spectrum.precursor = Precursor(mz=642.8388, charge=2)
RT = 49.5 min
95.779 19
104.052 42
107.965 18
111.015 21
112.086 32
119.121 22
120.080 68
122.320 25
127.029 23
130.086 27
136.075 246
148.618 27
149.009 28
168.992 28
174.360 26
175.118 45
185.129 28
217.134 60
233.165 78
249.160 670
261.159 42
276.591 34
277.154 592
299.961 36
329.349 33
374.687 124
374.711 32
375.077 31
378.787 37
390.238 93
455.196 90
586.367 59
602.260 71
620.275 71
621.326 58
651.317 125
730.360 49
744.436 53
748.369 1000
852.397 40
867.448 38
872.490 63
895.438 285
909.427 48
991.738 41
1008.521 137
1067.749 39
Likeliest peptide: IYIFPPMEFK
Est. probability: 90%
Mods: none; Monoisotopic mass: 1283.6624 Da; Precursor error: +0.5 ppm; Intensity explained: 77%; Measured neutral mass: 1283.663 Da; Residues whose order the peaks leave open: I1-Y2, P6-K10
Labelled peaks: 651.32 y5 | 748.37 y6 | 374.69 y6²⁺ | 895.44 y7 | 1008.52 y8 | 277.15 b2 | 390.24 b3 | 130.09 y1-NH3 | 730.36 y6-H2O | 249.16 a2 | 233.17 IF-CO internal | 261.16 IF internal | 455.20 PPME internal | 602.26 PPMEF internal | 104.05 imm M | 120.08 imm F | 136.08 imm Y

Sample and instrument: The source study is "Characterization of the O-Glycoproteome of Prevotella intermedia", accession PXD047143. The sample material stems from Prevotella intermedia ATCC 25611 = DSM 20706. Sample details: strain: ATCC 25611. Digested with trypsin. Spectra were acquired on Orbitrap Fusion Lumos.